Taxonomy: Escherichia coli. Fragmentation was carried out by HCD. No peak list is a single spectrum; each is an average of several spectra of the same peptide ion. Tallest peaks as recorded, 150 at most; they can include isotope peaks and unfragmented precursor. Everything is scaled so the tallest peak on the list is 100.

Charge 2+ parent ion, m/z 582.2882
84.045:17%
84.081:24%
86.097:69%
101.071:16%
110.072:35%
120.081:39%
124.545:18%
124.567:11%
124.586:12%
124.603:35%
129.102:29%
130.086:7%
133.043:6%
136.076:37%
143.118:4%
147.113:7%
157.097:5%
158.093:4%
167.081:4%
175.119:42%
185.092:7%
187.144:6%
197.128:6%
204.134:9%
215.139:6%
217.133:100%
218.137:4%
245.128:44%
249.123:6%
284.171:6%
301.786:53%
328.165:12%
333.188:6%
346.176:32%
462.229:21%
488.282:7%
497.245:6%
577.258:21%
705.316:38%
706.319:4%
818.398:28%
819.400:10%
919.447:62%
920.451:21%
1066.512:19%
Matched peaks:
175.119 → y1
333.188 → y3
462.229 → y4
577.258 → y5
705.316 → y6
818.398 → y7
919.447 → y8
1066.512 → y9
245.128 → b2
346.176 → b3
158.093 → y1-NH3
328.165 → b3-H2O
217.133 → a2
187.144 → TI-CO internal
197.128 → TI-H2O internal
215.139 → TI internal
249.123 → FT internal
84.045 → imm. E-H2O
86.097 → imm. L/I
101.071 → imm. Q
120.081 → imm. F
218.137 → a2 isotope
706.319 → y6 isotope
819.400 → y7 isotope
920.451 → y8 isotope
Plausible peptides:
1. PFTIQDESAR 0.99
Chemical formula: C50H78N14O18
Theoretical neutral mass: 1162.5619 Da
Backbone bonds with an ion: 8 of 9
Protein: Moderate conductance mechanosensitive channel YbiO (ybiO, P75783)
Stretches of unproven order: S8-A9